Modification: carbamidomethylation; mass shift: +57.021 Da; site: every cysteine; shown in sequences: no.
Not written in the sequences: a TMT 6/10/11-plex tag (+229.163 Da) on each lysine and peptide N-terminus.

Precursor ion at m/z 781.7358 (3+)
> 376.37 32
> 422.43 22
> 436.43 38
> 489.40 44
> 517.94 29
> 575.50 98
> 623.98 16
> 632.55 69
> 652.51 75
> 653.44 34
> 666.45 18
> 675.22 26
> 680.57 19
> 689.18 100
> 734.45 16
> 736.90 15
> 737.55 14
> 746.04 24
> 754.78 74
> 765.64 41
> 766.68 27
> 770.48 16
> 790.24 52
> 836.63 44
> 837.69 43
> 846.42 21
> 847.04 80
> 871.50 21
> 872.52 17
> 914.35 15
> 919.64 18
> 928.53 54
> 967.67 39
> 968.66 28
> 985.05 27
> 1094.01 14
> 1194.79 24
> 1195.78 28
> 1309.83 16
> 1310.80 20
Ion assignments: 689.18: b9++, 575.50: b7++, 652.51: y3+, 754.78: b10++, 632.55: b8++, 790.24: b11++, 489.40: y2+, 836.63: y5+, 765.64: y4+, 967.67: y6+, 436.43: b5++, 653.44: y3+ 13C, 376.37: y1+, 517.94: b6++, 968.66: y6+ 13C, 1194.79: y8+, 871.50: b5+, 846.42: b12++, 734.45: b4+, 1309.83: y9+, 736.90: y10++
Peptide: TECNHYN(deam)NIMALYLK [0.85] or TECNHYNN(deam)IMALYLK [0.15]
These differ only in where the modification sits.
Monoisotopic mass: 2342.1805 Da
Error: +2.2 ppm
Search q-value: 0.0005
Taxon: Homo sapiens

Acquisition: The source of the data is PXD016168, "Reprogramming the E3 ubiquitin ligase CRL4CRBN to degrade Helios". Organism: Homo sapiens. Sample details: run type: fraction series; strain: Jurkat; material: cells; health: T-cell acute lymphoblastic leukemia cell line; time: 4 hours; tmt channels: vehicle (DMSO) x3, ALV1 1 µM, ALV2 1 µM; fraction: 18. Peptides were generated by digestion with trypsin. Instrument = Orbitrap Fusion Lumos; fragmentation = CID. Low-resolution MS/MS; allow 0.5 m/z on fragment masses.